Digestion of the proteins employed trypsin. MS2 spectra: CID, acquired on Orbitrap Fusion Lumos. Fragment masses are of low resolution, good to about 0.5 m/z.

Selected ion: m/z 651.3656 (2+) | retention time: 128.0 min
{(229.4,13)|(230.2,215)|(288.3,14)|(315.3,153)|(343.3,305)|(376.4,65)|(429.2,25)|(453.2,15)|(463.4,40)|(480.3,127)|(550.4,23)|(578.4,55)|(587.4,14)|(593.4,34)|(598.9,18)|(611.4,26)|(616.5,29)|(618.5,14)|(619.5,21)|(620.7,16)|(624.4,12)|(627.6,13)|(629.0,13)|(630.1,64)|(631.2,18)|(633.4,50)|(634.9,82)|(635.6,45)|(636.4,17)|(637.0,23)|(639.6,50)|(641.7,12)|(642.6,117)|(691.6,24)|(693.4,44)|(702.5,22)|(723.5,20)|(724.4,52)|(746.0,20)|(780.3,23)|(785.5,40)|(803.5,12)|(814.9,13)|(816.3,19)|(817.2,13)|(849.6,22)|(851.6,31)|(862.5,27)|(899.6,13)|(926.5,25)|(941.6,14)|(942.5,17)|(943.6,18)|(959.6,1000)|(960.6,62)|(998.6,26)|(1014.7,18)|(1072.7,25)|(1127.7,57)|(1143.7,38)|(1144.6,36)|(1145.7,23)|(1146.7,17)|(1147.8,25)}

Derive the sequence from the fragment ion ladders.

Charge 2+ and m/z 651.3656 put the neutral mass of the precursor at 1300.717 Da.

From the N-terminus, the b series, with one proton (1.007) as its origin:
b1 343.3: +342.3 = L/I with the terminal +229.16
b 723.5: +380.2 = a stretch of undetermined residues
b 851.6: +128.1 = Q
b 998.6: +147.0 = F
b 1127.7: +129.1 = E
Mass difference, last b ion to MH+ minus H2O: 156.0 = R

What the steps support is [TMT6plex]-L{380.2}QFER; they leave the rest open. Each L may be isoleucine.

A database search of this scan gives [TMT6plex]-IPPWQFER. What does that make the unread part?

- PPW: calculated 380.185, observed 380.2
Whole peptide: calculated 1300.713 Da, measured 1300.717.

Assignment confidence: near certain
Explained peaks:
  315.3 a1+
  343.3 b1+
  480.3 y7++
  642.6 parent-H2O++
  723.5 b4+
  851.6 b5+
  862.5 y6+
  959.6 y7+
  960.6 y7+ M+1
  998.6 b6+
  1127.7 b7+